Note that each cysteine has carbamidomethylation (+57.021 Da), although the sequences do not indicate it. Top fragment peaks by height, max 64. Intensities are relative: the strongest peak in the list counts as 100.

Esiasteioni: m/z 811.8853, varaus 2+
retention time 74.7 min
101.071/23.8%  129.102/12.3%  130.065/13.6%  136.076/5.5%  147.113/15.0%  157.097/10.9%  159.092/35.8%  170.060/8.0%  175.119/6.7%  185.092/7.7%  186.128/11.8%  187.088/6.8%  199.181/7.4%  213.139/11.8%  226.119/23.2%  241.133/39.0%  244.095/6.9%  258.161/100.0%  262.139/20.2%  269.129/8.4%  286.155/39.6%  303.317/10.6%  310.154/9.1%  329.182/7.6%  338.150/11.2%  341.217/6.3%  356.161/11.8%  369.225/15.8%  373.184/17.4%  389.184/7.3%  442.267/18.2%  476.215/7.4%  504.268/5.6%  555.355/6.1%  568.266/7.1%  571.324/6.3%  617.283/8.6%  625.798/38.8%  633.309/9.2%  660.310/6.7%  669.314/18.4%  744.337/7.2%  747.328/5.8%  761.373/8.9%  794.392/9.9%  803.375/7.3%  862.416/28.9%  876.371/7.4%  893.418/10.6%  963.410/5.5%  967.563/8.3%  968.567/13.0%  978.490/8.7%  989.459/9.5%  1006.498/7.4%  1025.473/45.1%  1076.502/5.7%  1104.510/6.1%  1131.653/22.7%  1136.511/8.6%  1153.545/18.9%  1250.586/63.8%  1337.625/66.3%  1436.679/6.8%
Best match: WVSPQYTQEEIDK
Conf.: very strong, 99%
Competing matches: -
Modified residues: none
Monoisotopic mass: 1621.7624 Da
Share of listed intensity explained: 67%
Backbone bonds with an ion: 11 of 12
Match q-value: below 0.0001
Peak identities:
258.161 → a2
1337.625 → y11
1250.586 → y10
1025.473 → y8
286.155 → b2
625.798 → y10(2+)
159.092 → imm(W)
862.416 → b7
101.071 → imm(Q)
226.119 → internal PQ
262.139 → y2
1153.545 → y9
669.314 → y11(2+)
373.184 → b3
147.113 → y1
129.102 → y1-H2O
157.097 → internal SP-CO
633.309 → y5
761.373 → b6
1136.511 → y9-NH3
617.283 → y10-NH3(2+)
185.092 → internal SP
476.215 → internal SPQY
389.184 → internal PQY
803.375 → parent-NH3(2+)
744.337 → b6-NH3
568.266 → y9-H2O(2+)
1436.679 → y12
660.310 → y11-H2O(2+)
747.328 → internal PQYTQE
504.268 → y4
136.076 → imm(Y)

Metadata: Protein cleavage by trypsin. The fragments were produced by HCD.